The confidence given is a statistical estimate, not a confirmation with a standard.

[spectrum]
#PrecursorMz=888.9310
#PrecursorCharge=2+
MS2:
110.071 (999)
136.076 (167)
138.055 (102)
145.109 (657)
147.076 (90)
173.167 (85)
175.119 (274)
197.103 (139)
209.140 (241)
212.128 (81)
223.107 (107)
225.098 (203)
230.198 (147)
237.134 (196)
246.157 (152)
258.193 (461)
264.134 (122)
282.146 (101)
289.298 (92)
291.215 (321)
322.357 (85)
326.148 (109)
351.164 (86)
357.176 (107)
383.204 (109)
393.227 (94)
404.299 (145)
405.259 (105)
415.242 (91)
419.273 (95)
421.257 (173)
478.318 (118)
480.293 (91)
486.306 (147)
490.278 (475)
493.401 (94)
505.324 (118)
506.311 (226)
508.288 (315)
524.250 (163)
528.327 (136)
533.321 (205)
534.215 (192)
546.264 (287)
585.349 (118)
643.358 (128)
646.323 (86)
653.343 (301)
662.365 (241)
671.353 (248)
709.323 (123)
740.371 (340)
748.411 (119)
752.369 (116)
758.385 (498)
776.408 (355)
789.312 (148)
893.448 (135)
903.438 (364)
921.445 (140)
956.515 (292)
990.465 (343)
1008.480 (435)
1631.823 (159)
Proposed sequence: (itraq4)-LYSYSYSPTTSHVGA
P(correct): 0.99
Molecular formula: C78[13C]3H117N18[15N]O26 | Precursor mass error: -0.8 ppm | Intensity explained: 58% | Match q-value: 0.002 | Protein: Ribosome biogenesis protein WDR12 (Wdr12, Q9JJA4) | Residues: 409-423 | Organism: Mus musculus | Precursor neutral mass: 1775.847 Da
Assignments:
147.076	y2
383.204	y4
258.193	b1
421.257	b2
508.288	b3
671.353	b4
758.385	b5
921.445	b6
1008.480	b7
490.278	b3-H2O
653.343	b4-H2O
740.371	b5-H2O
903.438	b6-H2O
990.465	b7-H2O
230.198	a1
480.293	a3
643.358	a4
893.448	a6
197.103	int SH-CO
209.140	int HV-CO
225.098	int SH
237.134	int HV
326.148	int TSH
524.250	int PTTSH
110.071	Imm-H
136.076	Imm-Y
145.109	whole tag

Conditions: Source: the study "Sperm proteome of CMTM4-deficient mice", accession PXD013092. Sample species: Mus musculus. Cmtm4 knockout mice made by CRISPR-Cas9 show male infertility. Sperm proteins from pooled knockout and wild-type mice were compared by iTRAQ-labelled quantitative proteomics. Protease: trypsin. The instrument was Q Exactive.